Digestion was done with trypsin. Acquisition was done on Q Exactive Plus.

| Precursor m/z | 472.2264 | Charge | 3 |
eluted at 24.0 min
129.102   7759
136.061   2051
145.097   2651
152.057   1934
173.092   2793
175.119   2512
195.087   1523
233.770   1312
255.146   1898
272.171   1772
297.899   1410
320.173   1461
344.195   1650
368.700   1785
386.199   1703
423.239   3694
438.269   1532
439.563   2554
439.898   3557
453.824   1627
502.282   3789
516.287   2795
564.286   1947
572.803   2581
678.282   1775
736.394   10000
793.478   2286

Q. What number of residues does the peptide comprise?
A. It has 12 residues.

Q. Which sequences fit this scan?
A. ATNS[+79.9663]PKPHMVPR [secure]

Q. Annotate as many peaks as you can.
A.
175.12,y1
272.17,y2
502.28,y4
320.17,y5²⁺
736.39,y6
368.70,y6²⁺
173.09,b2
255.15,y2-NH3
572.80,y10-H3PO4²⁺
145.10,a2
439.56,precursor-H3PO4³⁺
439.90,precursor-H3PO4³⁺+i

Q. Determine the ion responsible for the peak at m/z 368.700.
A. The peak at m/z 368.700 is y6²⁺: the last 6 residues (PHMVPR), charge 2+.

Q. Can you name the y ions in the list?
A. y1, y2, y4, y5 and y6.

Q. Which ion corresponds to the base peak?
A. m/z 736.394: y6, the last 6 residues (PHMVPR), charge 1+.